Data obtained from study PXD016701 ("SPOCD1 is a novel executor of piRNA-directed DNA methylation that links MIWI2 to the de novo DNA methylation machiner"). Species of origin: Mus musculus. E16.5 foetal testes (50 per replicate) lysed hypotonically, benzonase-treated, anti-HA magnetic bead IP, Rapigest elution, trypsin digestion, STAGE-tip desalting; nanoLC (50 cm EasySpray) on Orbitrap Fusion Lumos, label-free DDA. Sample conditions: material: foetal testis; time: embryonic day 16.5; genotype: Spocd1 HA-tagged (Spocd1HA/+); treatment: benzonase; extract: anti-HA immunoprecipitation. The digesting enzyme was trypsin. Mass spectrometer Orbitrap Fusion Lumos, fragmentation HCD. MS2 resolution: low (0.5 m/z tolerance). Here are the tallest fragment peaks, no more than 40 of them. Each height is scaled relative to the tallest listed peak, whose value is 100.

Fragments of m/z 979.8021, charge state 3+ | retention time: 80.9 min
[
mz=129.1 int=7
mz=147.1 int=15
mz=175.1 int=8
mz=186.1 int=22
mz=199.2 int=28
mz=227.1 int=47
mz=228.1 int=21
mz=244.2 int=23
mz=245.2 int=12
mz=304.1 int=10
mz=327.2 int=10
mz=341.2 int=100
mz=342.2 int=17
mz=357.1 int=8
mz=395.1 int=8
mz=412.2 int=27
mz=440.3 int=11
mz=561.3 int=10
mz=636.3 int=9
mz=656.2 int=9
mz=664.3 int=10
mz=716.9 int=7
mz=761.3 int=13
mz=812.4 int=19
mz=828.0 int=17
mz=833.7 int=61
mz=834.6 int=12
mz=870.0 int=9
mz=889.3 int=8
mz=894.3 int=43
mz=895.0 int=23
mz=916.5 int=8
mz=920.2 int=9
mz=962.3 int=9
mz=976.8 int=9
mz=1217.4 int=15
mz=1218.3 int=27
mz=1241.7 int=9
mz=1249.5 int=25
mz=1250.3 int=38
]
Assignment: ILNVPM[Oxidation]SSQLAANHWNQQQAEQEER
Certainty: fairly high
Could also be: none found
Mods: oxidation on M6
Molecular formula: C123H193N39O43S
Calculated monoisotopic mass: 2936.3835 Da
Error: +0.3 ppm
Matched intensity: 49%
Backbone bonds with an ion: 11 of 24
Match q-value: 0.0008
Neutral mass: 2936.384 Da
Residues the ladder does not order: P5-Q9, N13-Q18, A20-E21, Q22-E23
Marked peaks: b(3) = 341.2, y(21)^3+ = 833.7, b(2) = 227.1, a(2) = 199.2, a(4) = 412.2, y(21)^2+ = 1249.5, y(6) = 761.3, b(4) = 440.3, y(4) = 561.3, y(2) = 304.1, y(16)^2+ = 976.8, b(12) = 1241.7, y(15)^2+ = 920.2, y(1) = 175.1, y(7) = 889.3, y(18)-18^3+ = 716.9